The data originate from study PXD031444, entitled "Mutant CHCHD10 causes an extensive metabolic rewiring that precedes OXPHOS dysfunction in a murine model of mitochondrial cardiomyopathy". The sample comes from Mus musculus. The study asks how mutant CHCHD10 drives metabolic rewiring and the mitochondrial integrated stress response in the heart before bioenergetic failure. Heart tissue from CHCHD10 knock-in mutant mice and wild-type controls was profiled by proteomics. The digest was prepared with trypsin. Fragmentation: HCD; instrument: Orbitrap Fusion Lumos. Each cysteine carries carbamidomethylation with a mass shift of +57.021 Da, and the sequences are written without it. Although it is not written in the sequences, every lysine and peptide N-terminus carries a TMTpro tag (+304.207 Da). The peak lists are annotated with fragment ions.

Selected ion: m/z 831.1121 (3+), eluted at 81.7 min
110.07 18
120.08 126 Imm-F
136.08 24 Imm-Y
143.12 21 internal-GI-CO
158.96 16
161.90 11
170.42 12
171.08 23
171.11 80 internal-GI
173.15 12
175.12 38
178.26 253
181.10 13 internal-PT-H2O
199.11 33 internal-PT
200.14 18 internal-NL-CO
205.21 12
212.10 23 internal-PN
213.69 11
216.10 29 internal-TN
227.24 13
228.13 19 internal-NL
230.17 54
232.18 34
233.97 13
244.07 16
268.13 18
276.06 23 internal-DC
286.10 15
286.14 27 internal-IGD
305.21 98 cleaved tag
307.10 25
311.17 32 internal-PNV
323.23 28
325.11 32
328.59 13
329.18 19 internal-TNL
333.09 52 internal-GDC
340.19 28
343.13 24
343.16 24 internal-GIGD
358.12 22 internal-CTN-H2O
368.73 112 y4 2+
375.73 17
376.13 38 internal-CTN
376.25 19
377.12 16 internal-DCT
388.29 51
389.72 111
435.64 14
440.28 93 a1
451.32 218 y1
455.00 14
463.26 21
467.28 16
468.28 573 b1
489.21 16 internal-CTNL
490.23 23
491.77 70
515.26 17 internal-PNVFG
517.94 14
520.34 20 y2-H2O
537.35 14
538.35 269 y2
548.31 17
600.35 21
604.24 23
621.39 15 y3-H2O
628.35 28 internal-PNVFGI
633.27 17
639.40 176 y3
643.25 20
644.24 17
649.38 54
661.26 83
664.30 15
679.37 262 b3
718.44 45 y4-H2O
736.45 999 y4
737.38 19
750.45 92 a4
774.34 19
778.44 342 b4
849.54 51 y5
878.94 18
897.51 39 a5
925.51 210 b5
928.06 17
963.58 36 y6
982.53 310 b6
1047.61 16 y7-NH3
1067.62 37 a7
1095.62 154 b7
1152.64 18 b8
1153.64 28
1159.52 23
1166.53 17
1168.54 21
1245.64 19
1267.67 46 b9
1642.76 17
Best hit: YPNVFGIGDCTNLPTSK - 99%
Formula: C99[13C]14H177N23[15N]4O33S; Explained intensity: 76%; Protein's organism: Mus musculus; Residues whose order the peaks leave open: P2-N3, C10-T11